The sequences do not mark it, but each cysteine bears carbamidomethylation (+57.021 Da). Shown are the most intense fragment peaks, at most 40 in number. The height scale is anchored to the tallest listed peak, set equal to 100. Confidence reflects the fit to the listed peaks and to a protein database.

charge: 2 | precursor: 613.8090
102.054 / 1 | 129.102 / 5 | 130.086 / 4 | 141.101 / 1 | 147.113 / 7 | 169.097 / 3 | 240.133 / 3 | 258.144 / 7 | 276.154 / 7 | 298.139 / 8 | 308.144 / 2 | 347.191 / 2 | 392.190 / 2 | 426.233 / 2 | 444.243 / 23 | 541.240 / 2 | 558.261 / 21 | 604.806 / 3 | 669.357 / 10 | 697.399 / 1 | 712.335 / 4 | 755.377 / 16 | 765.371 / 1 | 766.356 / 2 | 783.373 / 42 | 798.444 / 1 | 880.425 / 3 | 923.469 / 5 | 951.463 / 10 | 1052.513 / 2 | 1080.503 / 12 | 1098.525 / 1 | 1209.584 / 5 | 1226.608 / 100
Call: RSAQDGPAPAEK
Assignment confidence: 99%
Close rivals: none
Formula: C50H83N17O19 | Monoisotopic mass: 1225.6051 Da | Intensity explained: 96% | Cleavages seen: 7 of 11 | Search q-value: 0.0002 | Precursor neutral mass: 1225.603 Da
Labelled peaks:
102.054 / 1 <E immonium> | 129.102 / 5 <y1-18> | 130.086 / 4 <y1-17> | 141.101 / 1 <internal PA-28> | 147.113 / 7 <y1> | 169.097 / 3 <internal PA> | 240.133 / 3 <internal APA> | 258.144 / 7 <y2-18> | 276.154 / 7 <y2> | 298.139 / 8 <internal PAE> | 308.144 / 2 <b6^2> | 347.191 / 2 <y3> | 392.190 / 2 <b8^2> | 426.233 / 2 <y4-18> | 444.243 / 23 <y4> | 541.240 / 2 <b5-17> | 558.261 / 21 <b5> | 604.806 / 3 <precursor-18^2> | 669.357 / 10 <y7> | 697.399 / 1 <unassigned> | 712.335 / 4 <b7> | 755.377 / 16 <a8> | 765.371 / 1 <unassigned> | 766.356 / 2 <unassigned> | 783.373 / 42 <b8> | 798.444 / 1 <unassigned> | 880.425 / 3 <b9> | 923.469 / 5 <a10> | 951.463 / 10 <b10> | 1052.513 / 2 <a11> | 1080.503 / 12 <b11> | 1098.525 / 1 <unassigned> | 1209.584 / 5 <unassigned> | 1226.608 / 100 <precursor>

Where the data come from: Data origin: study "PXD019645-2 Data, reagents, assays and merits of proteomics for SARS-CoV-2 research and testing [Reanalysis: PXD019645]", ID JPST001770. Proteins were digested with trypsin. Analysis was carried out on Orbitrap Fusion Lumos.